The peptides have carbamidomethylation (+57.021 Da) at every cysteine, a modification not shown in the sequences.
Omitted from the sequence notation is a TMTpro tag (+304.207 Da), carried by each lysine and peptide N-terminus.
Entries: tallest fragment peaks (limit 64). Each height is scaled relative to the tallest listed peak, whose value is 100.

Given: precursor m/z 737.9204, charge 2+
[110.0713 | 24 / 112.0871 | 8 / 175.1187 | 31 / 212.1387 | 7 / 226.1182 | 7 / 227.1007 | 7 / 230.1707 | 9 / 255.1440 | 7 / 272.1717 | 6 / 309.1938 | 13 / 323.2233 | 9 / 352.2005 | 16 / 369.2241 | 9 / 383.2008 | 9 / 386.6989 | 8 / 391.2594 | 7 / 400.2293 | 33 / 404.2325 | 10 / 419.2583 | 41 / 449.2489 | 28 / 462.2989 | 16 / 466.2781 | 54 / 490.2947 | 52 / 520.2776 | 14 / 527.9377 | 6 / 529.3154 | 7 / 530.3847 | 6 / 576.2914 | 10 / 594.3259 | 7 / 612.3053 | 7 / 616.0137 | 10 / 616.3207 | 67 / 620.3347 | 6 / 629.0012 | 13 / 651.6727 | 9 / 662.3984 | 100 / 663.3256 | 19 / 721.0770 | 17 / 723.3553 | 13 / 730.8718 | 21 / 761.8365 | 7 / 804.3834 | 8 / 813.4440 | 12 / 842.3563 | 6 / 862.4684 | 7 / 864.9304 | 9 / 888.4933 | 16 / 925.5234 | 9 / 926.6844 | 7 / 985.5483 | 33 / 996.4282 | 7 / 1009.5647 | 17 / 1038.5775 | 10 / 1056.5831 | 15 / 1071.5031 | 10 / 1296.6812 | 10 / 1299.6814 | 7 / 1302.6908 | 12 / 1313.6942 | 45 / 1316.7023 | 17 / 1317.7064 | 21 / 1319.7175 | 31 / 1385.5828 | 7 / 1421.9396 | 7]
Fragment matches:
175.12  y1
272.17  y2
369.22  y3
466.28  y4
662.40  y6
888.49  y8
985.55  y9
1056.58  y10
419.26  b1
490.29  b2
813.44  b5
1009.56  b7
255.14  y2-NH3
352.20  y3-NH3
449.25  y4-NH3
1038.58  y10-H2O
520.28  y10-NH3(2+)
391.26  a1
462.30  a2
227.10  int. PE
112.09  imm R-NH3
Proposed peptides:
  NAPPEPVPPPR [99%]
Bonds covered: 8 of 10
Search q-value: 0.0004
From protein: Neurosecretory protein VGF (VGF, O15240)
Location: 485-495
Taxon: Homo sapiens
Residues the ladder does not order: P4-E5, P6-V7

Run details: Organism: Homo sapiens. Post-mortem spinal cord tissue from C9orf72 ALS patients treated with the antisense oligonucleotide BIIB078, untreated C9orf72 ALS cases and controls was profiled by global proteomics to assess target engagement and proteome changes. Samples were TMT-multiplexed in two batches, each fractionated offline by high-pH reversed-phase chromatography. The sample: run type: fraction series; material: spinal cord tissue; extract: high-pH reversed-phase peptide fraction; fraction: 55. The enzyme used for digestion was trypsin. Acquisition details: instrument Orbitrap Astral, fragmentation HCD.